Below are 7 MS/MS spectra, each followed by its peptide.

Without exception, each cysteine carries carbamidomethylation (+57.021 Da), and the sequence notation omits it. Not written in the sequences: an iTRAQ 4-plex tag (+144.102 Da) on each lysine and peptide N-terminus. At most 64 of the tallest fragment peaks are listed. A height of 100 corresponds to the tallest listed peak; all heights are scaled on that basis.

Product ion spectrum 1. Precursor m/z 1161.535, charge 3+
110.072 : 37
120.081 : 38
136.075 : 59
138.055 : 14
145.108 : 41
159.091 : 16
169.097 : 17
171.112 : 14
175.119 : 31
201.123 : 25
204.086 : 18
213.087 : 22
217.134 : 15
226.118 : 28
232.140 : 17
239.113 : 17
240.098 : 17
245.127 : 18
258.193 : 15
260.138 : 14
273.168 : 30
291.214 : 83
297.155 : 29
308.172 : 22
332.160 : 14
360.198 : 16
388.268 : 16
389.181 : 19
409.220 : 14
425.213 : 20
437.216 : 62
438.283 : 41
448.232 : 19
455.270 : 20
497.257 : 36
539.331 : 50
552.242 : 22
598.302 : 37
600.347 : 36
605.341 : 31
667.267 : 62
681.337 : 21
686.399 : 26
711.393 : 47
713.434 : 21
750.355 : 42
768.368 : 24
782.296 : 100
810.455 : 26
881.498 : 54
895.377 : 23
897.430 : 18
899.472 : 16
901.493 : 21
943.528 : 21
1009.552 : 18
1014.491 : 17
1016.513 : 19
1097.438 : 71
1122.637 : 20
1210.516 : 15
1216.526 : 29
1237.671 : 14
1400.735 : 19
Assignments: 291.214 is y1 | 438.283 is y2 | 539.331 is y3 | 686.399 is y4 | 901.493 is y6 | 1016.513 is y7 | 260.138 is b1 | 389.181 is b2 | 552.242 is b3 | 667.267 is b4 | 782.296 is b5 | 895.377 is b6 | 1097.438 is b8 | 1210.516 is b9 | 750.355 is y11-H2O(2+) | 232.140 is a1 | 169.097 is int. PA | 201.123 is int. LS | 297.155 is int. PAQ | 425.213 is int. PAQQ | 120.081 is immonium F | 136.075 is immonium Y | 159.091 is immonium W | 145.108 is intact tag
Rank 1: DEYDDLSDLTPAQQETLSDWDSQFTFK (prob. 99%)
Modified residues: only the fixed ones | Formula: C148[13C]6H224N34[15N]2O56 | Matched intensity: 47% | Bonds covered: 14 of 26 | Protein: Membrane-associated progesterone receptor component 1 (Pgrmc1, O55022) | Position in protein: 137-163
Apparently also in the isolation window: YEPFSFADDIGSNNCGYYDLQAVLTHQGR, charge 3, m/z 1161.20; its peaks: 175.119 is y1 | 360.198 is y3 | 437.216 is b2 | 497.257 is y4 | 598.302 is y5 | 681.337 is b4 | 711.393 is y6 | 768.368 is b5 | 810.455 is y7 | 881.498 is y8 | 1009.552 is y9 | 1122.637 is y10 | 1216.526 is b9 | 1237.671 is y11 | 1400.735 is y12

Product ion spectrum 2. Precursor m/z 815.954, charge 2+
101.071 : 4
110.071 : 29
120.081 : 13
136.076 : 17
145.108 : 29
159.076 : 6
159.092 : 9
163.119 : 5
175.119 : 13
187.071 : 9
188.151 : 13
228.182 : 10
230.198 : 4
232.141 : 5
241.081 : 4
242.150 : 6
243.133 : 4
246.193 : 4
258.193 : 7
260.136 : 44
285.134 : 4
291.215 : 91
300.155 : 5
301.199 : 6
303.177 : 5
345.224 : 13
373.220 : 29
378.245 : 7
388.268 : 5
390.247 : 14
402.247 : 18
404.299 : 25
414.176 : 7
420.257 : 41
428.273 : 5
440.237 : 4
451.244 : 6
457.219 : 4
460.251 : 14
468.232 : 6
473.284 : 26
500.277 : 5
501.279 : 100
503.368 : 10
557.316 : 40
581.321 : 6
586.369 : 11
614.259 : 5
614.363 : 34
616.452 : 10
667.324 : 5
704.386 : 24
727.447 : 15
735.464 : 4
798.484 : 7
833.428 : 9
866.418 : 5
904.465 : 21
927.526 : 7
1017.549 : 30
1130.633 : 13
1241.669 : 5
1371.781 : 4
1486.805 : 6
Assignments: 291.215 is y1 | 420.257 is y2 | 557.316 is y3 | 704.386 is y4 | 833.428 is y5 | 904.465 is y6 | 1017.549 is y7 | 1130.633 is y8 | 1371.781 is y10 | 260.136 is b1 | 373.220 is b2 | 501.279 is b3 | 614.363 is b4 | 727.447 is b5 | 798.484 is b6 | 927.526 is b7 | 402.247 is y2-H2O | 500.277 is y7-H2O(2+) | 1241.669 is y9-NH3 | 232.141 is a1 | 345.224 is a2 | 473.284 is a3 | 586.369 is a4 | 242.150 is int. LQ | 285.134 is int. FH | 414.176 is int. EFH | 101.071 is immonium Q | 110.071 is immonium H | 120.081 is immonium F | 145.108 is intact tag
Rank 1: DLQILAEFHEK (prob. 99%)
Modified residues: only the fixed ones | Formula: C69[13C]6H119N17[15N]2O21 | Matched intensity: 72% | Bonds covered: 10 of 10

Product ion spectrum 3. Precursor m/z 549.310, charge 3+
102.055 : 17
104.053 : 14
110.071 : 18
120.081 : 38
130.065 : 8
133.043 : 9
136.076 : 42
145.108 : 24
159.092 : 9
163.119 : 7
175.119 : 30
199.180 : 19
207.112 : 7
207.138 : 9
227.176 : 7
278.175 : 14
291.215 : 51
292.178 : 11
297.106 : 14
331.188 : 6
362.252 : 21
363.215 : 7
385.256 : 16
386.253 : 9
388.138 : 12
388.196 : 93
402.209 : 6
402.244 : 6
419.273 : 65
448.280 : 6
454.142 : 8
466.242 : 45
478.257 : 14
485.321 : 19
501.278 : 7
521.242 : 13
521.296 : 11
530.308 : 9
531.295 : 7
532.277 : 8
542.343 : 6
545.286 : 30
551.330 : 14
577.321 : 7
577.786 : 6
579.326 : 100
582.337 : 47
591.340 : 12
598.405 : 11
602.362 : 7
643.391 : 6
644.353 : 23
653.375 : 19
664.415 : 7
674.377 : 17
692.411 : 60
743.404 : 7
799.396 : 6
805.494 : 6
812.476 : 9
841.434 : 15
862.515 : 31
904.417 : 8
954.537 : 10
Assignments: 291.215 is y1 | 362.252 is y2 | 419.273 is y3 | 582.337 is y4 | 653.375 is y5 | 841.434 is y7 | 466.242 is b3 | 579.326 is b4 | 692.411 is b5 | 805.494 is b6 | 862.515 is b7 | 402.244 is y3-NH3 | 551.330 is a4 | 664.415 is a5 | 199.180 is int. LI-CO | 227.176 is int. LI | 104.053 is immonium M | 136.076 is immonium Y | 145.108 is intact tag
Rank 1: YSALIIGMAYGAK (prob. 99%)
Modified residues: only the fixed ones | Formula: C71[13C]6H124N16[15N]2O19S | Matched intensity: 50% | Bonds covered: 10 of 12 | Protein: ATP synthase F(0) complex subunit e, mitochondrial (Atp5me, Q06185) | Position in protein: 16-28

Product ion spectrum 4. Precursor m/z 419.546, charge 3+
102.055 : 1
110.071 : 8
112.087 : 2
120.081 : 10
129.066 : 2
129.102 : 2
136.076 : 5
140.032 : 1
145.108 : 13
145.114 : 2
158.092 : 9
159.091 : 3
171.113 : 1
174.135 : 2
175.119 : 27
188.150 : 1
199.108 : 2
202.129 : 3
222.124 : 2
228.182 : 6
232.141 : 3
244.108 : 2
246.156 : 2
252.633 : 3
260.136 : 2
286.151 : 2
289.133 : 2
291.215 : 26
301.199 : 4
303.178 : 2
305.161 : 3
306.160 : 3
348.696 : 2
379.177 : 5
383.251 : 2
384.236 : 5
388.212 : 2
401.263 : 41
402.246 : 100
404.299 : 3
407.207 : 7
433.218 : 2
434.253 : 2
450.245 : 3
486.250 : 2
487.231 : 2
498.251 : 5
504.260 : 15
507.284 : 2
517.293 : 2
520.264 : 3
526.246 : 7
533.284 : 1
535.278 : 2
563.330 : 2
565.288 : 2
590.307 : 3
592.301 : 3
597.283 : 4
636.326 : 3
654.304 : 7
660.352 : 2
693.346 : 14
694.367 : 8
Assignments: 175.119 is y1 | 306.160 is y2 | 407.207 is y3 | 504.260 is y4 | 252.633 is y4(2+) | 660.352 is y6 | 232.141 is b1 | 379.177 is b2 | 526.246 is b3 | 597.283 is b4 | 654.304 is b5 | 158.092 is y1-NH3 | 289.133 is y2-NH3 | 486.250 is y4-H2O | 487.231 is y4-NH3 | 533.284 is b4-CH4SO | 590.307 is b5-CH4SO | 498.251 is a3 | 112.087 is immonium R-NH3 | 120.081 is immonium F | 145.108 is intact tag
Rank 1: SM[Oxidation]FAGVPTMR (prob. 99%)
Modified residues: oxidation on M2 | Formula: C51[13C]3H89N14[15N]O15S2 | Matched intensity: 32% | Bonds covered: 9 of 9 | Protein: Surfeit locus protein 4 (Surf4, Q64310) | Position in protein: 140-149

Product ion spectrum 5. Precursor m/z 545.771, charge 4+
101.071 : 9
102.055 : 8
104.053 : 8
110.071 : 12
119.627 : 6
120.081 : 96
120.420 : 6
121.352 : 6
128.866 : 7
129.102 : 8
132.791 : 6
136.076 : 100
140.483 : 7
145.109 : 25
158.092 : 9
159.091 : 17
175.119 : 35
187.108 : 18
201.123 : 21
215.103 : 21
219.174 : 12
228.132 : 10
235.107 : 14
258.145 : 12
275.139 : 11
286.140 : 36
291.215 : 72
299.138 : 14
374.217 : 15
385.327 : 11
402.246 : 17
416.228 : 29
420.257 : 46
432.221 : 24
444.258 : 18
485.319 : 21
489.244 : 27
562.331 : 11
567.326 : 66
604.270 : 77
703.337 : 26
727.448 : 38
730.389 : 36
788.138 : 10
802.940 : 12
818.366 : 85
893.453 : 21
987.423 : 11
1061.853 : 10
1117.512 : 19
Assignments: 291.215 is y1 | 420.257 is y2 | 567.326 is y3 | 730.389 is y4 | 893.453 is y5 | 374.217 is b2 | 489.244 is b3 | 604.270 is b4 | 703.337 is b5 | 818.366 is b6 | 1117.512 is b9 | 402.246 is y2-H2O | 187.108 is int. DV-CO | 215.103 is int. DV | 235.107 is int. AY | 286.140 is int. ADV | 101.071 is immonium Q | 102.055 is immonium E | 120.081 is immonium F | 136.076 is immonium Y | 145.109 is intact tag
Rank 1: TQDDVDIADVAYYFEK (prob. 99%)
Modified residues: only the fixed ones | Formula: C93[13C]6H146N20[15N]2O33 | Matched intensity: 68% | Bonds covered: 11 of 15

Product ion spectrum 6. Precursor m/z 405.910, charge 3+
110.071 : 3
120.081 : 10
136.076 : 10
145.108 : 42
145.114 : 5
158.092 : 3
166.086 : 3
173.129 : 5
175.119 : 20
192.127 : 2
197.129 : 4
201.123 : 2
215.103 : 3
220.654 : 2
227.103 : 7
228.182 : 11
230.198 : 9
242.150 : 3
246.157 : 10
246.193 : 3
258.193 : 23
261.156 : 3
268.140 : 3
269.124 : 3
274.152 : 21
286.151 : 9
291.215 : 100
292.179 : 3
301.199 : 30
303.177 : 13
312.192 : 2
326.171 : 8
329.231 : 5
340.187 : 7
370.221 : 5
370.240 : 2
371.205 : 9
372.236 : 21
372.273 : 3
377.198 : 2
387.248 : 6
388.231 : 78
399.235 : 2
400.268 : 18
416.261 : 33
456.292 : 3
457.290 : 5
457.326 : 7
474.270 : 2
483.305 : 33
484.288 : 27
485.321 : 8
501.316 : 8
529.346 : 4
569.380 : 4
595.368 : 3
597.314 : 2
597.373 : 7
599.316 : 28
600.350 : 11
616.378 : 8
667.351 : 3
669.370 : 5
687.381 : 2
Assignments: 175.119 is y1 | 303.177 is y2 | 416.261 is y3 | 529.346 is y4 | 616.378 is y5 | 258.193 is b1 | 372.236 is b2 | 485.321 is b3 | 600.350 is b4 | 687.381 is b5 | 158.092 is y1-NH3 | 286.151 is y2-NH3 | 399.235 is y3-NH3 | 669.370 is b5-H2O | 230.198 is a1 | 457.326 is a3 | 145.108 is intact tag
Rank 1: LNIDSIIQR (prob. 99%)
Modified residues: only the fixed ones | Formula: C50[13C]3H94N15[15N]O16 | Matched intensity: 30% | Bonds covered: 8 of 8 | Protein: Serine/threonine-protein phosphatase PP1-gamma catalytic subunit (Ppp1cc, P63087) | Position in protein: 7-15

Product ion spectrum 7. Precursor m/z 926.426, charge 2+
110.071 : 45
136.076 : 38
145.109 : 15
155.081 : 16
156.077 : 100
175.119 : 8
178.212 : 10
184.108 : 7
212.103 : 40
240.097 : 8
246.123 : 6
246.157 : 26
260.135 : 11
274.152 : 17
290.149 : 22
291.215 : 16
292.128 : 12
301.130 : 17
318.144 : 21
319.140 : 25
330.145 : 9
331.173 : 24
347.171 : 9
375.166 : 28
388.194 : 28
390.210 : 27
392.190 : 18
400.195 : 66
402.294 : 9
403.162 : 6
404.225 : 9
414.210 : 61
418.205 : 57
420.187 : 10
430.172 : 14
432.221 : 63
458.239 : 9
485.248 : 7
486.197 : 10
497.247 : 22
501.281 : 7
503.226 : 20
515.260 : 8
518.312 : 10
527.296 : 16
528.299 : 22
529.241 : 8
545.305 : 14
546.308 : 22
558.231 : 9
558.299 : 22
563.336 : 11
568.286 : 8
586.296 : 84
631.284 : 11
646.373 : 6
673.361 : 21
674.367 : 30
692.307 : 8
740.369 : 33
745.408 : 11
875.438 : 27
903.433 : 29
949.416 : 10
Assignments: 156.077 is y1 | 319.140 is y2 | 949.416 is y7 | 274.152 is b1 | 331.173 is b2 | 418.205 is b3 | 515.260 is b4 | 586.296 is b5 | 740.369 is b7 | 903.433 is b8 | 301.130 is y2-H2O | 430.172 is y3-NH3 | 558.231 is y4-NH3 | 400.195 is b3-H2O | 497.247 is b4-H2O | 568.286 is b5-H2O | 246.157 is a1 | 390.210 is a3 | 558.299 is a5 | 875.438 is a8 | 155.081 is int. PG | 184.108 is int. PN-CO | 212.103 is int. PN | 292.128 is int. YQ | 318.144 is int. PGY | 375.166 is int. YPN | 420.187 is int. YQQ | 503.226 is int. PNYQ | 529.241 is int. PGYPN | 631.284 is int. PNYQQ | 692.307 is int. PGYPNY | 110.071 is immonium H | 136.076 is immonium Y | 145.109 is intact tag
Rank 1: EGSPAPGYPNYQQYH (prob. 99%)
Modified residues: only the fixed ones | Formula: C81[13C]3H114N21[15N]O26 | Matched intensity: 65% | Bonds covered: 9 of 14 | Protein: Mitochondrial import inner membrane translocase subunit Tim17-B (Timm17b, Q9Z0V7) | Position in protein: 158-172

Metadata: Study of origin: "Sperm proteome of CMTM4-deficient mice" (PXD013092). The analysed material came from Mus musculus. Conditions of this sample: material: sperm; itraq mix: Cmtm4 knockout and wild type. Enzyme: trypsin. Mass spectrometer: Q Exactive.